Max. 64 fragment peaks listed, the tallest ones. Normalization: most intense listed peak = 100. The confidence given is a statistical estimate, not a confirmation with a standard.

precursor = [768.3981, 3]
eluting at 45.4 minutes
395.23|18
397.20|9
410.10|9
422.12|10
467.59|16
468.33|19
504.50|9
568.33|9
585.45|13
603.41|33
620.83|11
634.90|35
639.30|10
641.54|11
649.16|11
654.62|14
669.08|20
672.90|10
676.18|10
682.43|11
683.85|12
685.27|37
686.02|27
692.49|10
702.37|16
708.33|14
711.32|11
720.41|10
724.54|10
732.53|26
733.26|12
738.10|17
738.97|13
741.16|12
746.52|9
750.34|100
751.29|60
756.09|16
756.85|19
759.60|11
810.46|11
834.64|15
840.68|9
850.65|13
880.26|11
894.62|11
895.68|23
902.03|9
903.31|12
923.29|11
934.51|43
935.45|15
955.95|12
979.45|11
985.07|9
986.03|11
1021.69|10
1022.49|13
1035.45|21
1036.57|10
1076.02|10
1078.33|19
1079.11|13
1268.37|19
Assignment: ALQM(+15.99)SLAYQFVTPLTSM(+15.99)TIR
ID confidence: very likely, 90%
Mods: oxidation on M4 and oxidation on M17
Formula: C102H167N25O31S2
Precursor error: +1.0 ppm
Share of listed intensity explained: 18%
Backbone bonds with an ion: 4 of 19
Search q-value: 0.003
Protein's organism: Equus caballus
Peak identities:
b10++	585.45
b11++	634.90
y11++	641.54
b12++	685.27
y8	934.51
y8 M+1	935.45
b9	1022.49
y9	1035.45
y9 M+1	1036.57

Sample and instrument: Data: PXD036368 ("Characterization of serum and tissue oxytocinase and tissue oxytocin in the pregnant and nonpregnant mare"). Sample species: Equus caballus. Digestion was done with trypsin. Which instrument? Orbitrap Fusion. Low-resolution MS/MS; allow 0.5 m/z on fragment masses.